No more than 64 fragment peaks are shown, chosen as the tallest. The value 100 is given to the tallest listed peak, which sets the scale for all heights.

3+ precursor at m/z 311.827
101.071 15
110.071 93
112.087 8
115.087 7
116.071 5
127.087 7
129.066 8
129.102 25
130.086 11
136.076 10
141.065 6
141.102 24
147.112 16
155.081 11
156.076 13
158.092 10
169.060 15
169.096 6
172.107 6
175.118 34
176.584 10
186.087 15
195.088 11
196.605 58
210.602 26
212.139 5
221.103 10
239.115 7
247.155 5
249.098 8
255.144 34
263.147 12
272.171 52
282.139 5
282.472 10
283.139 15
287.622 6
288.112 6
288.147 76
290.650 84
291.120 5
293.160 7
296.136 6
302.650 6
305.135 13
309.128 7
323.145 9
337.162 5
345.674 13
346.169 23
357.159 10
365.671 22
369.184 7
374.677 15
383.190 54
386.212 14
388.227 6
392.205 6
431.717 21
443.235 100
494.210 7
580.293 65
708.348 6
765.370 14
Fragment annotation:
| m/z | ion |
|---|---|
| 175.118 | y1 |
| 272.171 | y2 |
| 386.212 | y3 |
| 443.235 | y4 |
| 580.293 | y5 |
| 290.650 | y5^2 |
| 708.348 | y6 |
| 765.370 | y7 |
| 383.190 | y7^2 |
| 431.717 | y8^2 |
| 288.147 | y8^3 |
| 169.096 | b2 |
| 158.092 | y1-NH3 |
| 255.144 | y2-NH3 |
| 369.184 | y3-NH3 |
| 282.139 | y5-NH3^2 |
| 346.169 | y6-NH3^2 |
| 374.677 | y7-NH3^2 |
| 141.102 | a2 |
| 127.087 | int. PG-CO |
| 155.081 | int. PG |
| 186.087 | int. GQ |
| 195.088 | int. HG |
| 283.139 | int. PGQ |
| 309.128 | int. HGN |
| 323.145 | int. GQH |
| 101.071 | imm. Q |
| 110.071 | imm. H |
| 112.087 | imm. R-NH3 |
First choice: APGQHGNPR
Estimated confidence: confident, 99%
Calculated monoisotopic mass: 932.4577 Da
Bond coverage: 8 of 8
Precursor neutral mass: 932.459 Da
Residues the ladder does not order: none

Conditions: The proteins were cleaved with trypsin. Note that the data were acquired on Q Exactive with HCD fragmentation.